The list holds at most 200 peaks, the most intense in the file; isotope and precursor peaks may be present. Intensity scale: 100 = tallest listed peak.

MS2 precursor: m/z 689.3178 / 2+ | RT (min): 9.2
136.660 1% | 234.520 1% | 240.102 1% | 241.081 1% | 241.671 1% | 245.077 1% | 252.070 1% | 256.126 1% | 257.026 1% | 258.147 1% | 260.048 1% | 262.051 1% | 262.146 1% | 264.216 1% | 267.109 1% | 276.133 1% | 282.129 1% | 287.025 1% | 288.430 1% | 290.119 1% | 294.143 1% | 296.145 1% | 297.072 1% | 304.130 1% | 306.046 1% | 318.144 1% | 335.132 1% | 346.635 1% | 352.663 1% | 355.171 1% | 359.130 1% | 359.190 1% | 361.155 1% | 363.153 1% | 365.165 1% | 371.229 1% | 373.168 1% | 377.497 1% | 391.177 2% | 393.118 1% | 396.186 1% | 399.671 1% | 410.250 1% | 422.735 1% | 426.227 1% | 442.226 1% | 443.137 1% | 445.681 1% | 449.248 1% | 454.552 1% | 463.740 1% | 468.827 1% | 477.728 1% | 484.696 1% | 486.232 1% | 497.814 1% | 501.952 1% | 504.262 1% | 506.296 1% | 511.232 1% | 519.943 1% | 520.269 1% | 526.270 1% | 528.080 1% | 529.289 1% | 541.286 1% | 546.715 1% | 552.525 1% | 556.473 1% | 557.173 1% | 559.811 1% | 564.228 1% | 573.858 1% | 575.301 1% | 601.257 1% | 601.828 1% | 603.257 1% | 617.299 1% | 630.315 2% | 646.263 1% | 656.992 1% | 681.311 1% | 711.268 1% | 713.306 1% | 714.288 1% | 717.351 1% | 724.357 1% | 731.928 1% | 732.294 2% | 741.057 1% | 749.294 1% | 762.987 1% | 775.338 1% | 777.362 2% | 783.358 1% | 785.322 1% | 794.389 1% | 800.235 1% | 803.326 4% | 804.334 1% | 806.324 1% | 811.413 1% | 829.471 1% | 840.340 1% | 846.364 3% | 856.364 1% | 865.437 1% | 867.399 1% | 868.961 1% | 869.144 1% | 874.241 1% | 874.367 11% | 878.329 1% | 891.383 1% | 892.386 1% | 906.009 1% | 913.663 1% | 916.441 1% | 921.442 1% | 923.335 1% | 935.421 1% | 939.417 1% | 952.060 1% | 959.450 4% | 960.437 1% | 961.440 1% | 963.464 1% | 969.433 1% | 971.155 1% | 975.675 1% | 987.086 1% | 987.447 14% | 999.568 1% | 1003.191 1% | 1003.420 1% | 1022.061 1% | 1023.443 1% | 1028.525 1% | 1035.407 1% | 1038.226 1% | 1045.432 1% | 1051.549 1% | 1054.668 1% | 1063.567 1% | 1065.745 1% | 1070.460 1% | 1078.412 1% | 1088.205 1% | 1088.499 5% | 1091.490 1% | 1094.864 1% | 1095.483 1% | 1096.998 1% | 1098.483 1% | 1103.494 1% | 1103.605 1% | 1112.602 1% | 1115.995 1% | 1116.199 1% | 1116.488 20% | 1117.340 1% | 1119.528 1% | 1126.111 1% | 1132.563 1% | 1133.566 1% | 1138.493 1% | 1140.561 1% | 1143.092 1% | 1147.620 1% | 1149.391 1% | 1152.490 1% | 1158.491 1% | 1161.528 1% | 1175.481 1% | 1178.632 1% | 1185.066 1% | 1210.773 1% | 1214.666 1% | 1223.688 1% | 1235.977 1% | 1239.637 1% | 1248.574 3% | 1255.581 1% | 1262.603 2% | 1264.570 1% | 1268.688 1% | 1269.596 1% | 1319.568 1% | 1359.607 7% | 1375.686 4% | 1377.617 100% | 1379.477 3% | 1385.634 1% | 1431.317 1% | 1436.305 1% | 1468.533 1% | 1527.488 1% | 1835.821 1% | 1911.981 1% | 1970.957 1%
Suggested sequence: EAREDMAALEKD
Reliability: 0.99
Modified residues: none; Calculated mass: 1376.6242 Da; Precursor mass error: -2.3 ppm; Matched intensity: 71%; Cleavages seen: 9 of 11
Ions assigned: 1377.617 -> precursor; 1116.488 -> b10; 987.447 -> b9; 874.367 -> b8; 1088.499 -> a10; 803.326 -> b7; 959.450 -> a9; 846.364 -> a8; 1248.574 -> y11; 777.362 -> y7; 732.294 -> b6; 391.177 -> y3; 601.257 -> b5; 775.338 -> a7; 1098.483 -> b10-H2O; 373.168 -> y3-H2O; 856.364 -> b8-H2O; 575.301 -> y5; 504.262 -> y4; 714.288 -> b6-H2O; 969.433 -> b9-H2O; 785.322 -> b7-H2O; 804.334 -> b7 isotope; 1003.420 -> y9-H2O; 511.232 -> y9²⁺; 486.232 -> b4

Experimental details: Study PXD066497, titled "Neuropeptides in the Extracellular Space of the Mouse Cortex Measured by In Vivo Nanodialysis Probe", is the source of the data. The origin of the sample is Mus musculus. The peptides under study were measured in the absence of a protease digestion step. Note that the instrument was timsTOF Pro.